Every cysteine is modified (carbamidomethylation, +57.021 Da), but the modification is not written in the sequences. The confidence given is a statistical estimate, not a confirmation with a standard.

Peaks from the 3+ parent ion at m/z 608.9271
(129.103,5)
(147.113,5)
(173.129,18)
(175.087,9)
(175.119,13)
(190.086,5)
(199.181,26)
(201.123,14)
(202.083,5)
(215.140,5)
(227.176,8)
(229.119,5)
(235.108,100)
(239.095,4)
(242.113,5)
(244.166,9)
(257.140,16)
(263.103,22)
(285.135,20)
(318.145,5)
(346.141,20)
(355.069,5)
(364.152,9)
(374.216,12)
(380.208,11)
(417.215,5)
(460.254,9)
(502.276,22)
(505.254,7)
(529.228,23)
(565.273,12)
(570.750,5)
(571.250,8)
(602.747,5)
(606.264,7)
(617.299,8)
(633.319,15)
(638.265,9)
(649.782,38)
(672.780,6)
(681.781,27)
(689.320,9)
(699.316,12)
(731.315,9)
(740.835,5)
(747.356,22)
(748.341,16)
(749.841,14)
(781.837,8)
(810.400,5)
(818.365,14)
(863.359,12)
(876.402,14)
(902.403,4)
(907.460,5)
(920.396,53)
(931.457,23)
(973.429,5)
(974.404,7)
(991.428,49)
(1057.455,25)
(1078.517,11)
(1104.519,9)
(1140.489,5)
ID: DFTVSAM(ox)HGDMDQAQR (99%)
PTMs: oxidation on M7
Monoisotopic mass: 1823.7567 Da
Share of listed intensity explained: 57%
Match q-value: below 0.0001
Source protein: ATP-dependent RNA helicase eIF4A (FUG_LOCUS477295, A0A2H3FMM2)
Protein's organism: Gibberella zeae
Observed mass: 1823.759 Da
Order not fixed by the main ion series: D1-F2, A14-Q15
Peak assignments:
173.129 internal-TV-CO
175.119 y1
201.123 internal-TV
235.108 a2
263.103 b2
346.141 b3-H2O
364.152 b3
374.216 y3
502.276 y4
529.228 y9++
570.750 y10-CH4SO++
602.747 y10++
606.264 y11-CH4SO++
617.299 y5
638.265 y11++
649.782 y12-CH4SO++
672.780 y12-H2O++
681.781 y12++
699.316 y13-CH4SO++
731.315 y13++
748.341 y6
749.841 y14-CH4SO++
781.837 y14++
863.359 y7
920.396 y8
1057.455 y9
1140.489 y10-CH4SO

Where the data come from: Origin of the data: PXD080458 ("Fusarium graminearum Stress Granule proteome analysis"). Species: Fusarium graminearum. Sample conditions: extract: stress granule-enriched fraction. The digesting enzyme was trypsin. The mass spectrometer used for acquisition was Q Exactive.